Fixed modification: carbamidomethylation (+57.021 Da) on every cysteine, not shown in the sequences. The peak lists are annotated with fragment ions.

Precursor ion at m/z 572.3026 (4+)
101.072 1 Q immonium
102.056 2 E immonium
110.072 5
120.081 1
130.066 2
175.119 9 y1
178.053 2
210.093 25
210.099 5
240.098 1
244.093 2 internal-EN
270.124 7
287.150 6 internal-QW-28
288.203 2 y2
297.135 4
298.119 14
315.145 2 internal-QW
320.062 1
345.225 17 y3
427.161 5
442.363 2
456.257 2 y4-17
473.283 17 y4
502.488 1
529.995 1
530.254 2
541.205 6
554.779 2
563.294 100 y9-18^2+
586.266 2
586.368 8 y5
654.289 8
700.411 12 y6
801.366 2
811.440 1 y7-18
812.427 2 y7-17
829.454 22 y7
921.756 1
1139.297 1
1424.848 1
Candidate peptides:
1. RKRECISGRQWENLQGIR - 90%
Mods: only the fixed ones | Chemical formula: C95H160N36O28S | Precursor mass error: -4.8 ppm | Explained intensity: 67% | Cleavages seen: 7 of 17 | Source protein: Zinc finger protein with KRAB and SCAN domains 2 (ZKSCAN2, Q63HK3) | Organism: Homo sapiens | Order not shown by the fragments: R1-W11

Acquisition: The sample was sourced from Homo sapiens. Sample conditions: strain: U2OS; material: cells; method: Q Exactive HF; fraction: F4. Peptide fragmentation: HCD.